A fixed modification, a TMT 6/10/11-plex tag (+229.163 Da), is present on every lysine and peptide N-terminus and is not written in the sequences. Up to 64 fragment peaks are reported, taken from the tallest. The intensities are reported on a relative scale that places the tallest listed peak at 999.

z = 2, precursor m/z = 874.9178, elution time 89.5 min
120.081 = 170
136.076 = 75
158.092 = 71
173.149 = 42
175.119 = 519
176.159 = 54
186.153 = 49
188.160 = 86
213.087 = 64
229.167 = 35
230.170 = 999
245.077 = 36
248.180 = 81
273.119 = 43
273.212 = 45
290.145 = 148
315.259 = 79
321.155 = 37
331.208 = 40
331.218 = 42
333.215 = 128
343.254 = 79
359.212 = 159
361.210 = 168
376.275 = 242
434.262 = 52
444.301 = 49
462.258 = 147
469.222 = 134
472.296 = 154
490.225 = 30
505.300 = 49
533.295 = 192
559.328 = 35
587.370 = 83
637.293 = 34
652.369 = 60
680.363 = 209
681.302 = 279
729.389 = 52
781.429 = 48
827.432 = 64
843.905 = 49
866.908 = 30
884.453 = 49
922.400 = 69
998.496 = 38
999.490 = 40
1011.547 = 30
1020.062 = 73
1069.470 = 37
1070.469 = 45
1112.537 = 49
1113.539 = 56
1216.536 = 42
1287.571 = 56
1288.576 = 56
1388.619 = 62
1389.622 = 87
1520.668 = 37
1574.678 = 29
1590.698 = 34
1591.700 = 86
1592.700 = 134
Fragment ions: intact tag 230.170, y1 175.119, b4 680.363, b3 533.295, imm(F) 120.081, b1 361.210, y2 290.145, b2 462.258, a1 333.215, y12 iso1 1389.622, y1-NH3 158.092, y8 922.400, b5 827.432, y12 1388.619, a4 652.369, y11 iso1 1288.576, y11 1287.571, b8 iso1 1113.539, a2 434.262, a3 505.300, b6 884.453, b8 1112.537, y9 iso1 1070.469, y2-NH3 273.119, y10 1216.536, b7 998.496, y9 1069.470, y5 637.293, y4 490.225
Assignment: MTAFFGNNFAEDR (99%)
Elemental formula: C75[13C]4H114N19[15N]O23S | Calculated monoisotopic mass: 1747.8191 Da | Error: +1.1 ppm | Cleavages seen: 11 of 12 | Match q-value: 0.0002 | Protein: Uncharacterized protein DmX (Rbcn-3A, Q24593) | Protein positions: 2010-2022 | Protein's organism: Drosophila melanogaster

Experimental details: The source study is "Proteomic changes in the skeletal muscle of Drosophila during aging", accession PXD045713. Sample species: Drosophila melanogaster. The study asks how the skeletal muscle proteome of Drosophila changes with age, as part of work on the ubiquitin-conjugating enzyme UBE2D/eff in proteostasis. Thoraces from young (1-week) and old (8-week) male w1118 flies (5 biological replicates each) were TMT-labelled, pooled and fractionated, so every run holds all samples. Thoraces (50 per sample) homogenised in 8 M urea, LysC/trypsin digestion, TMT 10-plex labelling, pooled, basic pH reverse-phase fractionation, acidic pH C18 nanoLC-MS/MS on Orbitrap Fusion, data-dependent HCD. Sample details: run type: fraction series; strain: w1118; material: thorax (skeletal muscle), male; mixed conditions: age 1 week and 8 weeks; fraction: 8. Enzymatic digestion was performed using trypsin. The fragmentation method was HCD, and the measurements were made on Orbitrap Fusion.